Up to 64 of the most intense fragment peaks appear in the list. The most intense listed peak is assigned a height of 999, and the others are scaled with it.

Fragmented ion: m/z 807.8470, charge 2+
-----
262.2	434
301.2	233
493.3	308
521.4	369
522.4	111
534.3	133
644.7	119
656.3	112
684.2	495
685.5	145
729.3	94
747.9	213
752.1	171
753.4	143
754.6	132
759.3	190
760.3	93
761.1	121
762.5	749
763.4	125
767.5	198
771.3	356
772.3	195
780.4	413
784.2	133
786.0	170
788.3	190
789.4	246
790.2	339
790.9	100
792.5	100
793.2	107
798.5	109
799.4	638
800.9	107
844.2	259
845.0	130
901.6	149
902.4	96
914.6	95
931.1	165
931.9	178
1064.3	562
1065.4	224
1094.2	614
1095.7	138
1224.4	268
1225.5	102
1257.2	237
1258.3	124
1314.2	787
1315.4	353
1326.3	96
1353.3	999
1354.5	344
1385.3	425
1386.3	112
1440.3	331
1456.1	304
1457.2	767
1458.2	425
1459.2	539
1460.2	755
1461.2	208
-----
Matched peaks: {"y2 +SR": 262.2, "y6": 771.3, "y7 +C[+57.0215]": 931.1, "y8 +Y": 1094.2, "y9 +Y": 1257.2, "y10 +G": 1314.2, "b1 +[+229.1629]-A": 301.2, "b3 +GY": 521.4, "b4 +Y": 684.2, "b5 +C[+57.0215]": 844.2, "b7 +GY": 1064.3, "b8 +C[+57.0215]": 1224.4, "b9 +E": 1353.3, "b10 +S": 1440.3, "a3": 493.3, "a4": 656.3, "b3 isotope": 522.4, "y6 isotope": 772.3, "b7 isotope": 1065.4, "b8 isotope": 1225.5, "y9 isotope": 1258.3, "y10 isotope": 1315.4}
Putative peptide: [+229.1629]-AGYYC[+57.0215]GYC[+57.0215]ESR [high]
PTMs: a TMT 6/10/11-plex tag on the N-terminus, carbamidomethylation on C5 and carbamidomethylation on C8; Formula: C66[13C]4H100N17[15N]O22S2; Mass error: -0.7 ppm; Share of listed intensity explained: 43%; Protein: Isoform ATE1-3 of Arginyl-tRNA--protein transferase 1 (Ate1, Q9Z2A5-3); Protein positions: 12-22; Protein's organism: Mus musculus; Neutral mass: 1613.679 Da; Order not shown by the fragments: G6-Y7

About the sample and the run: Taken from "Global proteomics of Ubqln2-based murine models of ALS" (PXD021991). Species listed for the study: Homo sapiens and Mus musculus. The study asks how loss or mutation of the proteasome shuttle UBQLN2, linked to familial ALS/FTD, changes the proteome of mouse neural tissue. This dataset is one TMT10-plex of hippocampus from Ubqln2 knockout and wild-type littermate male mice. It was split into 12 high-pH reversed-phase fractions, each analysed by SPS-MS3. Sample conditions: material: hippocampus; tmt channels: Ubqln2 knockout and wild type littermates mixed; method: TMT10-plex SPS-MS3, Orbitrap Fusion; fraction: 2. Protease: trypsin. Peptide fragmentation: CID. Fragment tolerance: 0.5 m/z.